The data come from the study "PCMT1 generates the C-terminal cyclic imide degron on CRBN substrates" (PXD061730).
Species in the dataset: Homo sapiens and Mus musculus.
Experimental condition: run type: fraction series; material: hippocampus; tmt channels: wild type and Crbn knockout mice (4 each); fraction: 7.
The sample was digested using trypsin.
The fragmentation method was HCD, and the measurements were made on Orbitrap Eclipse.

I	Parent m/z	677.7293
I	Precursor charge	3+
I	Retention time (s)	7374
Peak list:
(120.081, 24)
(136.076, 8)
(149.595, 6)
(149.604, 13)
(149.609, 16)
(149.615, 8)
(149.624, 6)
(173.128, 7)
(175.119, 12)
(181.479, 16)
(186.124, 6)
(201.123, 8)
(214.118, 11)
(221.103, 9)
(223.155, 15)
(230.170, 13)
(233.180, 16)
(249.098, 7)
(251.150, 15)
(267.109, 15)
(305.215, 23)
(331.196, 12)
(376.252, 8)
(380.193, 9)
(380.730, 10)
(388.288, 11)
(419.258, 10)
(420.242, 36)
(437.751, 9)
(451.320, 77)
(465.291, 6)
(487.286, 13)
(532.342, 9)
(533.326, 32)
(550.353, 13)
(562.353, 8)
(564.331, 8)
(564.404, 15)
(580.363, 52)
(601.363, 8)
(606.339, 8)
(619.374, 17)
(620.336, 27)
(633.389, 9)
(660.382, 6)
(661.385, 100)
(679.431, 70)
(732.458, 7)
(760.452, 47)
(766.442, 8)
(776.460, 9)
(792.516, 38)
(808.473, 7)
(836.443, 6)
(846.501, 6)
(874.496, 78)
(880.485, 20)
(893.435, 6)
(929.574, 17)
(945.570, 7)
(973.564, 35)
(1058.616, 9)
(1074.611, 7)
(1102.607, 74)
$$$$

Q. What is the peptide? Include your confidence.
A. (tmtpro)-DLQVNVEHLVQ(deam)K(tmtpro)
How sure: 99%
Other candidates: n/a

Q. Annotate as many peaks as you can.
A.
451.320  y1
580.363  y2
679.431  y3
792.516  y4
929.574  y5
465.291  y5(2+)
1058.616  y6
420.242  b1
533.326  b2
661.385  b3
760.452  b4
874.496  b5
973.564  b6
1102.607  b7
620.336  b8(2+)
562.353  y2-H2O
633.389  a3
732.458  a4
846.501  a5
945.570  a6
1074.611  a7
186.124  internal-VN-CO
214.118  internal-VN
223.155  internal-HL-CO
249.098  internal-EH-H2O
251.150  internal-HL
267.109  internal-EH
380.193  internal-EHL
305.215  cleaved tag